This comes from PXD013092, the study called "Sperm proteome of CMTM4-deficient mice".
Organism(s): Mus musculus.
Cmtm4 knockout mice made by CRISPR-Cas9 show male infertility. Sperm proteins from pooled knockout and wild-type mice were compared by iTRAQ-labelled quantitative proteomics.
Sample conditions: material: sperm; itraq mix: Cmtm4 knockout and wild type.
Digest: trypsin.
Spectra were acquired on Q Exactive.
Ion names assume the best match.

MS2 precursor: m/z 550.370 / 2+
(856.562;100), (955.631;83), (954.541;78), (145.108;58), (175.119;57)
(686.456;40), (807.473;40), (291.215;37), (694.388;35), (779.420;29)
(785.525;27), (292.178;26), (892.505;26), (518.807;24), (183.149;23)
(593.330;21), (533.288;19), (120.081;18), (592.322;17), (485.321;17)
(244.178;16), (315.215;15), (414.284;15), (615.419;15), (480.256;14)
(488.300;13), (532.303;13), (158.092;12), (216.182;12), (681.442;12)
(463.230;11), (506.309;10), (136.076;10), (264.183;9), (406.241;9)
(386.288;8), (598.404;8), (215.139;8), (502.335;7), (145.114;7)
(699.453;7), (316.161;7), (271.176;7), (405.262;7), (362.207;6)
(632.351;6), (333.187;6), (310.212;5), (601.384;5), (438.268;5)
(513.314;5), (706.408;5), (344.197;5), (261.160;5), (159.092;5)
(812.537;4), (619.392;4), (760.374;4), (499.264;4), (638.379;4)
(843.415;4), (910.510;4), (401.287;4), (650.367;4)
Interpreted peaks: {"y1 +R": 175.119, "y3 +LL": 401.287, "y4 +T": 502.335, "y5 +L": 615.419, "y6 +A": 686.456, "y7 +V": 785.525, "y8 +A": 856.562, "b1 +[iTRAQ4plex]-V": 244.178, "b2 +A": 315.215, "b3 +V": 414.284, "b4 +A": 485.321, "b5 +L": 598.404, "b6 +T": 699.453, "b7 +L": 812.537, "y1-17": 158.092, "y2-17": 271.176, "b6-18": 681.442, "a1": 216.182, "a3": 386.288, "tag ion": 145.108}
Plausible peptides:
1) [iTRAQ4plex]-VAVALTLLR: 99%
PTMs: an iTRAQ 4-plex tag on the N-terminus
Calculated monoisotopic mass: 1098.7247 Da
Matched intensity: 39%
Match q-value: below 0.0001